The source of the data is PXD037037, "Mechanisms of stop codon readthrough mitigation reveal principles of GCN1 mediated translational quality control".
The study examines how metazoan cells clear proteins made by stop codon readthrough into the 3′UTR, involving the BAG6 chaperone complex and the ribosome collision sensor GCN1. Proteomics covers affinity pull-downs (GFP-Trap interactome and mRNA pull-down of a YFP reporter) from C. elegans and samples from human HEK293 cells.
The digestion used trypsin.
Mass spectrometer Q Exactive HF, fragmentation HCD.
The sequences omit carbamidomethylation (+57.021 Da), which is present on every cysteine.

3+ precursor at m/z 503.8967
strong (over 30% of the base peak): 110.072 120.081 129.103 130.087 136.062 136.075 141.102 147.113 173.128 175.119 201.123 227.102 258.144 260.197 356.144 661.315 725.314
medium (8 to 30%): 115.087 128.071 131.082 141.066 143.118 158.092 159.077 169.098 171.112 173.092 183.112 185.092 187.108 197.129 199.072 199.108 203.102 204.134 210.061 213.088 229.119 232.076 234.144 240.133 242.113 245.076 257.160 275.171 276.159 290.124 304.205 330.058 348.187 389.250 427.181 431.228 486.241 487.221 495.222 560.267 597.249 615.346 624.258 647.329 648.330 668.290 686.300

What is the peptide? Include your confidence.
1. PEEATSAVTEM(ox)NSK: confident, 99%

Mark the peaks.
129.103 y1-H2O
130.087 y1-NH3
147.113 y1
199.108 a2
227.102 b2
234.144 y2
240.133 internal SAV-H2O
258.144 internal SAV
348.187 y3
356.144 b3
427.181 b4
495.222 y4
560.267 y5-CH4SO
597.249 b6-H2O
661.315 y6-CH4SO
668.290 b7-H2O
686.300 b7
725.314 y6

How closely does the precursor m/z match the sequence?
The calculated m/z comes out at 503.8961, for an error of +1.2 ppm.

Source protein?
Polyadenylate-binding protein (Q17350, Caenorhabditis elegans), residues 367 to 380 (not unique: other genes encoding it, 1).

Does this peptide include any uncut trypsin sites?
None.

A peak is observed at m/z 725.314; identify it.
m/z 725.314 corresponds to y6, i.e. the last 6 residues (TEMNSK), charge 1+.